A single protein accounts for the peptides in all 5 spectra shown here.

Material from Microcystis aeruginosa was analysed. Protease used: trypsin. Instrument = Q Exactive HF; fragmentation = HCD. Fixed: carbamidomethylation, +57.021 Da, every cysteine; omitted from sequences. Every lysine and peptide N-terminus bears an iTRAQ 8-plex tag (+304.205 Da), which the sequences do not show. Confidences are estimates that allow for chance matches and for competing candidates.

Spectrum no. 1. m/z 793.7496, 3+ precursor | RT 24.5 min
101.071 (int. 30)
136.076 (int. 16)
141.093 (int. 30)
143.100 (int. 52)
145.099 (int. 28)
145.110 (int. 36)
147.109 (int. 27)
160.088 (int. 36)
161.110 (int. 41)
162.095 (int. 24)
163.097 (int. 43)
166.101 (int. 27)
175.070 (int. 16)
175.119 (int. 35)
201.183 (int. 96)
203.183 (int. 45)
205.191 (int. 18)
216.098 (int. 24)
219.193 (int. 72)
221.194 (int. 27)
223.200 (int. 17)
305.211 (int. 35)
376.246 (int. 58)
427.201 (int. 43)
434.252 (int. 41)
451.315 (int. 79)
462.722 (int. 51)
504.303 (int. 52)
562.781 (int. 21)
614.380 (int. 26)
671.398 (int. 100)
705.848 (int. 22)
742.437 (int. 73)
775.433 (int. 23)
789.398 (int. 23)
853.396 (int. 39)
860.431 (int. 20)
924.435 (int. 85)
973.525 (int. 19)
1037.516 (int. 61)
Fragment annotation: y_1+ +K 451.315 | y_2+ +Y 614.380 | y_3+ +G 671.398 | y_4+ +A 742.437 | b_1+ +A 376.246 | b_2+ +Q 504.303 | b_5+ +SM[+15.9949]D 853.396 | b_6+ +A 924.435 | b_7+ +L 1037.516 | b_5-CH4SO+ 789.398 | b_6-CH4SO+ 860.431 | b_7-CH4SO+ 973.525 | Q immonium 101.071 | Y immonium 136.076 | intact tag 305.211
Best hit: AQSM[+15.9949]DALSSQANLAGYK
Chance of being right: 99%

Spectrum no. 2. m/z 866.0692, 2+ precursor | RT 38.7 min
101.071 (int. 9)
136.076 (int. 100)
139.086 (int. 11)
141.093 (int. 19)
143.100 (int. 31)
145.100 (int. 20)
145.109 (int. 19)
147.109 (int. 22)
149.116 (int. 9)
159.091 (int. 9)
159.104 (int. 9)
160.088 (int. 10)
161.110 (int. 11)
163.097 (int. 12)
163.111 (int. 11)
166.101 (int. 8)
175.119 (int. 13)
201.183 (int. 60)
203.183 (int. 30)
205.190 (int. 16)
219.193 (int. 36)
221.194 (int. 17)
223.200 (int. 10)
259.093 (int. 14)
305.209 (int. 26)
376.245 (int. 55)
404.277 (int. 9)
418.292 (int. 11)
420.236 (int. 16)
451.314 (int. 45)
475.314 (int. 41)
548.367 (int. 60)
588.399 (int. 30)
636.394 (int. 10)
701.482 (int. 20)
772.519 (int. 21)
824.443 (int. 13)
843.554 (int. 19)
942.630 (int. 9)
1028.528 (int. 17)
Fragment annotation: y_1+ +K 451.314 | y_2+ +P 548.367 | b_1+ +A 376.245 | b_2+ +V 475.314 | b_3+ +L 588.399 | b_4+ +L 701.482 | b_5+ +A 772.519 | b_6+ +A 843.554 | b_7+ +V 942.630 | Q immonium 101.071 | intact tag 305.209
Best hit: AVLLAAVQLPK
Chance of being right: 99%

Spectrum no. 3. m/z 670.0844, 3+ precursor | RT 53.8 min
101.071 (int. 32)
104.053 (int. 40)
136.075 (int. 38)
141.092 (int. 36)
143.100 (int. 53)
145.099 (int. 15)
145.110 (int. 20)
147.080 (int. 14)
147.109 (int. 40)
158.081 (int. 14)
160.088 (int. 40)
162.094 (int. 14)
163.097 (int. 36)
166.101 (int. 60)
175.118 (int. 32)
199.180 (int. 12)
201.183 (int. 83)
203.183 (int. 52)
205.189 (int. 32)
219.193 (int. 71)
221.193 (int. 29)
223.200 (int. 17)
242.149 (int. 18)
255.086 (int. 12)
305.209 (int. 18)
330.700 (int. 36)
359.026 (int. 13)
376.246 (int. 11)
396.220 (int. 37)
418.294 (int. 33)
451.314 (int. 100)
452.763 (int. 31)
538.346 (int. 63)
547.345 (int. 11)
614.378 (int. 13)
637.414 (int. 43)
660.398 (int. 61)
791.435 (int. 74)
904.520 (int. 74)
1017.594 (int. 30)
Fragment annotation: y_1+ +K 451.314 | y_2+ +S 538.346 | y_3+ +V 637.414 | b_3+ +NLQ 660.398 | b_4+ +M 791.435 | b_5+ +L 904.520 | b_6+ +L 1017.594 | Q immonium 101.071 | M immonium 104.053 | intact tag 305.209
Best hit: NLQMLLQLLVSK
Chance of being right: 98%

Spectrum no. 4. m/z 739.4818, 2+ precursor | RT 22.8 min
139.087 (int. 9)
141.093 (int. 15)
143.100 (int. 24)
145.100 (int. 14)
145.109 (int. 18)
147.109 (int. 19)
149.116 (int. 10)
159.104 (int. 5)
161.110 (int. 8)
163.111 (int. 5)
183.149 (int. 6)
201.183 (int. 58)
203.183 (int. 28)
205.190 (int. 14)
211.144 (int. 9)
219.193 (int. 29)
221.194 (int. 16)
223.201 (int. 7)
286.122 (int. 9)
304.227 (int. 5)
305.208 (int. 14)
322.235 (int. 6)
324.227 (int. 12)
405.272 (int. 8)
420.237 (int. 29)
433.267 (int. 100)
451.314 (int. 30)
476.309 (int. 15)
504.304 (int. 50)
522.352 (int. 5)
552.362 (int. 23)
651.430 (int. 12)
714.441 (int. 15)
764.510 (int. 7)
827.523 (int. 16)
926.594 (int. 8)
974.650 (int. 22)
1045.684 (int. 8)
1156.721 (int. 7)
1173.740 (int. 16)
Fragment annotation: y_1+ +K 451.314 | y_2+ +T 552.362 | y_3+ +V 651.430 | y_4+ +L 764.510 | y_6+ +PL 974.650 | y_7+ +A 1045.684 | b_1+ +Q 433.267 | b_2+ +A 504.304 | b_4+ +PL 714.441 | b_5+ +L 827.523 | b_6+ +V 926.594 | a_1+ 405.272 | a_2+ 476.309 | internal PL-CO 183.149 | internal PL 211.144 | internal PLL 324.227 | intact tag 305.208
Best hit: QAPLLVTK
Chance of being right: 99%

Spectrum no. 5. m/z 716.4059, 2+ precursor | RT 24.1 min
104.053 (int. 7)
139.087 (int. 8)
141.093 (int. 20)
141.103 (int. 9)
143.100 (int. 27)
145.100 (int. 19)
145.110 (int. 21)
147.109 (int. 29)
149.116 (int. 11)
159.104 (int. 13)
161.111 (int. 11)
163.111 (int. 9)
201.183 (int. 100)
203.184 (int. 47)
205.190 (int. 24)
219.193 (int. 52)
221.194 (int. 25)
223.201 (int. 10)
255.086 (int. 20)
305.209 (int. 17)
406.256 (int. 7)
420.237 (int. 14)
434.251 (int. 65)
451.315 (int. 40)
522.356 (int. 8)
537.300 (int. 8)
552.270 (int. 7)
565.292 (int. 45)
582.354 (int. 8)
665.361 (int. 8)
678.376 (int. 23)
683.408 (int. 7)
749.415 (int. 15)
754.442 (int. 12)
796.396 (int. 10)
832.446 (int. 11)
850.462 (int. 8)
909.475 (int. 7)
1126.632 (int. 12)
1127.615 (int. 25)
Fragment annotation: y_1+ +K 451.315 | y_2+ +M 582.354 | y_3+ +T 683.408 | y_4+ +A 754.442 | b_1+ +E 434.251 | b_2+ +M 565.292 | b_3+ +I 678.376 | b_4+ +A 749.415 | b_5+ +T 850.462 | b_5-H2O+ 832.446 | a_1+ 406.256 | a_2+ 537.300 | M immonium 104.053 | intact tag 305.209
Best hit: EMIATMK
Chance of being right: 99%

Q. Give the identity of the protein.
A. proton-translocating NAD(P)(+) transhydrogenase (MAE_61960, B0JKG4).

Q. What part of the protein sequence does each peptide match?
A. AQSMDALSSQANLAGYK (126-142), AVLLAAVQLPK (143-153), QAPLLVTK (264-271), EMIATMK (272-278), NLQMLLQLLVSK (331-342).

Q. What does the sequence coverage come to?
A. They cover 55 of 382 residues (14%).